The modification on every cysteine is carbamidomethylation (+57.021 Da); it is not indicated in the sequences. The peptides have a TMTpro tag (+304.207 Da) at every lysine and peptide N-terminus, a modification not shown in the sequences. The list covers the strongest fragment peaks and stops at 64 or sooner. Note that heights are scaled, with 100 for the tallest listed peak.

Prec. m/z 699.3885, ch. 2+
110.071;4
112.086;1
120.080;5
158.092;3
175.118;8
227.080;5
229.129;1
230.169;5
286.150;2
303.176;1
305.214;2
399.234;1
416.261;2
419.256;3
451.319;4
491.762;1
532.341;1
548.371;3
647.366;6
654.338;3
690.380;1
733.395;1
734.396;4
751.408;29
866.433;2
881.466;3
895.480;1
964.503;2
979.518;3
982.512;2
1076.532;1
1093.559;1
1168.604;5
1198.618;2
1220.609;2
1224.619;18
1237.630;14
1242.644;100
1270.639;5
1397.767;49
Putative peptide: NIDSFTLGAR
Match confidence: 0.99
Runners-up: none
Mods: only the fixed ones
Formula: C55[13C]7H101N15[15N]2O19
Precursor error: -0.8 ppm
Intensity explained: 43%
Bonds covered: 8 of 9
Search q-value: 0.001
Neutral mass: 1396.762 Da
Order not shown by the fragments: G8-A9
Fragment matches: y1 at 175.12; y3 at 303.18; y4 at 416.26; y7 at 751.41; y8 at 866.43; y9 at 979.52; b1 at 419.26; b2 at 532.34; b3 at 647.37; b4 at 734.40; b5 at 881.47; b6 at 982.51; y1-NH3 at 158.09; y2-NH3 at 229.13; y3-NH3 at 286.15; y4-NH3 at 399.23; y7-H2O at 733.40; b6-H2O at 964.50; precursor-H2O++ at 690.38; precursor at 1397.77; imm(R-NH3) at 112.09; imm(F) at 120.08; cleaved tag at 305.21

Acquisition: The enzyme used for digestion was trypsin. Spectra were acquired on Orbitrap Exploris 480. Processing: isotope clusters collapsed and converted to charge 1; other peaks left as measured.